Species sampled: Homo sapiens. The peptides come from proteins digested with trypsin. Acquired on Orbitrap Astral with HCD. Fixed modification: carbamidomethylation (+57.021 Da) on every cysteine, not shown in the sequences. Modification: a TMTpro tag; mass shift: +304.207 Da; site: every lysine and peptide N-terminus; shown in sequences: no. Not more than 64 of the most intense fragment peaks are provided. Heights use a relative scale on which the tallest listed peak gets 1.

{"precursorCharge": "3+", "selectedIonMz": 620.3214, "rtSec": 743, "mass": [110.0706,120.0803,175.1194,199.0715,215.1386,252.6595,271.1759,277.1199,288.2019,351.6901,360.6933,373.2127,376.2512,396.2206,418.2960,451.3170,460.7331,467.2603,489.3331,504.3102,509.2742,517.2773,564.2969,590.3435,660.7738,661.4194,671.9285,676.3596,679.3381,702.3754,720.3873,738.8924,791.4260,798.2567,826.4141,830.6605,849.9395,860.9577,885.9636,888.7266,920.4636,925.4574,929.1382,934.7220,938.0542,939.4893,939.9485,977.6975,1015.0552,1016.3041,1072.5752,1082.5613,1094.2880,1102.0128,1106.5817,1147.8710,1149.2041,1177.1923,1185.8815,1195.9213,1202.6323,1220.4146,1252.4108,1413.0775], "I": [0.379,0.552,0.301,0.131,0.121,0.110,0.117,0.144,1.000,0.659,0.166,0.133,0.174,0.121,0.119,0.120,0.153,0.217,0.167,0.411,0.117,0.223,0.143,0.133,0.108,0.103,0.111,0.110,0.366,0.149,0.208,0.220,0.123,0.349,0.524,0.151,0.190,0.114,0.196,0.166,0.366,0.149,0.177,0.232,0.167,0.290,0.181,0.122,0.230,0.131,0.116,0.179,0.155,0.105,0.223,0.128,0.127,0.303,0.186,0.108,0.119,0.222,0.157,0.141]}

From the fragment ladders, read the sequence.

The 3+ precursor at m/z 620.3214 corresponds to a neutral mass of 1857.942 Da.

The y ladder begins at 19.018 (water plus a proton) and is read from the C-terminus:
y1 175.1194: +156.1016 = R
y2 288.2019: +113.0825 = L/I
y(n) 679.3381: +391.1362 = a gap that this step does not resolve
y(n) 826.4141: +147.0760 = F
y(n) 939.4893: +113.0752 = L/I
Taking the last y ion from MH+ leaves 919.46 = a gap that this step does not resolve

Here is the b series, read from the N-terminus and starting from a proton (1.007):
b1 376.2512: +375.2439 = A with the terminal +304.21
b2 504.3102: +128.0590 = Q
b4 720.3873: +216.0771 = maybe D + T, or E + S; order not shown
b5 791.4260: +71.0387 = A
b6 920.4636: +129.0376 = E

Together the steps give AQ[gap 216.0771]AELF[gap 391.1362]LR, with each open stretch written as its mass. L = Leu or Ile.

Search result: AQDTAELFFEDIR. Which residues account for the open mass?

DT weighs 216.075, for the gap of 216.0771.
FED weighs 391.138, for the gap of 391.1362.
The whole peptide comes to 1857.943 Da, against 1857.942 measured.

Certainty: 99%
Peak identities: 120.0803 (Imm-F), 175.1194 (y1), 271.1759 (y2-NH3), 288.2019 (y2), 376.2512 (b1), 504.3102 (b2), 679.3381 (y5), 702.3754 (b4-H2O), 720.3873 (b4), 791.4260 (b5), 826.4141 (y6), 920.4636 (b6), 939.4893 (y7)